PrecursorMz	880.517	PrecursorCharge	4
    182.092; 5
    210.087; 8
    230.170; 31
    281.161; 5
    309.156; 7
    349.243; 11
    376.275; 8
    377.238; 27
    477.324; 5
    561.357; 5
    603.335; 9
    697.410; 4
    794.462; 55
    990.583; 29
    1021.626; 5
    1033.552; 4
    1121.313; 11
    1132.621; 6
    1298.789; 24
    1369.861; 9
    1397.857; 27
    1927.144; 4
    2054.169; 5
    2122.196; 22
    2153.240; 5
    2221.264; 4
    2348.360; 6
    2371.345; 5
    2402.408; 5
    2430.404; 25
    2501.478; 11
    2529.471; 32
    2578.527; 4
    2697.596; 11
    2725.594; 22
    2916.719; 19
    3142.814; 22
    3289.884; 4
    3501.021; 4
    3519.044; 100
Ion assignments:
y1 +K(+229.16): 376.28
y2 +T: 477.32
y4 +GY: 697.41
y5 +P: 794.46
y7 +PV: 990.58
y15: 2122.20
y16 +V: 2221.26
y17 +K(+229.16): 2578.53
y21: 2916.72
y23 +PE: 3142.81
b1 +(+229.16)-F: 377.24
b3 +PE: 603.34
b8: 1298.79
b9 +V: 1397.86
b16: 2430.40
b17 +V: 2529.47
b19 +PV: 2725.59
a1: 349.24
a9: 1369.86
a16: 2402.41
a17: 2501.48
a19: 2697.60
prec: 3519.04
tag ion: 230.17
Match: (+229.16)-FPEPGAIK(+229.16)VPEQGYTK(+229.16)VPVPGYTK(+229.16)
ID confidence: 0.90
Mods: a TMT 6/10/11-plex tag on the N-terminus, a TMT 6/10/11-plex tag on K8, a TMT 6/10/11-plex tag on K16 and a TMT 6/10/11-plex tag on K24
Theoretical neutral mass: 3518.0360 Da
Share of listed intensity explained: 85%
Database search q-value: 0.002
From protein: Small proline-rich protein 3 (SPRR3, Q9UBC9)
Protein positions: 125-148
Protein's organism: Homo sapiens
Neutral mass: 3518.039 Da

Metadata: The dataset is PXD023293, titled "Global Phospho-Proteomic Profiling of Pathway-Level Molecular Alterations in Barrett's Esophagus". Organism(s): Homo sapiens. Sample details: material: esophageal biopsy; multiplexed: Barrett's esophagus, paired adjacent normal and non-Barrett's control biopsies. Proteolytic enzyme: trypsin. Recorded on Q Exactive HF-X. The peak lists were processed by MaxQuant, which moves fragments of known charge to their 1+ m/z.